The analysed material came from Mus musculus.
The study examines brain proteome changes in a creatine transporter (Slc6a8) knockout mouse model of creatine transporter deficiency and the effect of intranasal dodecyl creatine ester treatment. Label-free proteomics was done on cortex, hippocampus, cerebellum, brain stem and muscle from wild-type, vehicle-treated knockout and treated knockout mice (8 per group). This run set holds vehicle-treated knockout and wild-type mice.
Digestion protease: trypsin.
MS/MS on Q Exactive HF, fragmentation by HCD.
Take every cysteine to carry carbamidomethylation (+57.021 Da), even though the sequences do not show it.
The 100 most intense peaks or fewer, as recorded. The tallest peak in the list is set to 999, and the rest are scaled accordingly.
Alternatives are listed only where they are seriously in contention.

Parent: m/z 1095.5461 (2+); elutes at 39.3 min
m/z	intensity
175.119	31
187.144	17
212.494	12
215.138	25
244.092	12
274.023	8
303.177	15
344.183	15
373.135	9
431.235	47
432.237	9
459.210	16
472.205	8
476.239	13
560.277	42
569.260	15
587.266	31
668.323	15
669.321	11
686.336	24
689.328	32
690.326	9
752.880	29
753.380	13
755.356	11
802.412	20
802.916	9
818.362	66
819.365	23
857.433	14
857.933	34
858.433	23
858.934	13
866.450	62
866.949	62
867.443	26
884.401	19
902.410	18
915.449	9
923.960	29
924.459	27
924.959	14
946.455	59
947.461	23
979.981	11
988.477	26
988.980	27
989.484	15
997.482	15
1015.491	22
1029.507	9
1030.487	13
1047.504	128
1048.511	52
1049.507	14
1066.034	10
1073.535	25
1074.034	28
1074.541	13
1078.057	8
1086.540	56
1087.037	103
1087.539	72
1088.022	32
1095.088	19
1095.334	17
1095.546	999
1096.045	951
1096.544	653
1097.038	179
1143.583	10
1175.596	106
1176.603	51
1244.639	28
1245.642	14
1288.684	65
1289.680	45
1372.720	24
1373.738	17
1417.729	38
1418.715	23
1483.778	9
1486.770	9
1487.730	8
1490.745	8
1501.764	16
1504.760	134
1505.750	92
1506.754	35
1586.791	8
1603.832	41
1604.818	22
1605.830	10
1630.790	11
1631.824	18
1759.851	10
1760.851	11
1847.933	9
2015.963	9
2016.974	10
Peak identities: 175.119: y(1), 187.144: a(2), 215.138: b(2), 244.092: int. DQ, 303.177: y(2), 344.183: b(3), 373.135: int. EDQ, 431.235: y(3), 432.237: y(3) 13C, 459.210: b(4), 472.205: int. EDQV, 560.277: y(4), 569.260: b(5)-H2O, 587.266: b(5), 668.323: b(6)-H2O, 669.321: b(6)-H2O 13C, 686.336: b(6), 689.328: y(5), 690.326: y(5) 13C, 752.880: y(12)^2+, 753.380: y(12)^2+ 13C, 755.356: b(7)-H2O, 802.412: y(13)^2+, 802.916: y(13)^2+ 13C, 818.362: y(6), 819.365: y(6) 13C, 857.433: y(14)-H2O^2+, 857.933: y(14)-NH3^2+, 858.433: y(14)-NH3^2+ 13C, 858.934: y(14)-NH3^2+ 13C2, 866.450: y(14)^2+, 866.949: y(14)^2+ 13C, 867.443: y(14)^2+ 13C2, 884.401: b(8)-H2O, 902.410: b(8), 915.449: y(15)-NH3^2+, 923.960: y(15)^2+, 924.459: y(15)^2+ 13C, 924.959: y(15)^2+ 13C2, 946.455: y(7), 947.461: y(7) 13C, 988.477: y(16)^2+, 988.980: y(16)^2+ 13C, 989.484: y(16)^2+ 13C2, 997.482: b(9)-H2O, 1015.491: b(9), 1029.507: y(8)-H2O, 1030.487: y(8)-NH3, 1047.504: y(8), 1048.511: y(8) 13C, 1049.507: y(8) 13C2, 1086.540: prec-H2O^2+, 1087.037: prec-NH3^2+, 1087.539: prec-NH3^2+ 13C, 1095.546: prec^2+, 1096.045: prec^2+ 13C, 1096.544: prec^2+ 13C2, 1097.038: prec^2+ 13C3, 1143.583: b(10), 1175.596: y(9), 1176.603: y(9) 13C, 1244.639: b(11), 1245.642: b(11) 13C, 1288.684: y(10), 1289.680: y(10) 13C, 1372.720: b(12), 1417.729: y(11), 1483.778: b(13)-H2O, 1487.730: y(12)-NH3, 1501.764: b(13), 1504.760: y(12), 1586.791: y(13)-NH3, 1603.832: y(13), 1630.790: b(14), 1759.851: b(15), 1760.851: b(15) 13C, 2015.963: b(17), 2016.974: b(17) 13C
Proposed peptide: TLEDQVSELKTKEEEQQR (99%)
Mods: none
Formula: C90H152N26O37
Error: -1.6 ppm
Matched intensity: 92%
Protein: Myosin-1 (Myh1, Q5SX40)
Location: 1258-1275
Taxon: Mus musculus
Order not fixed by the main ion series: T1-L2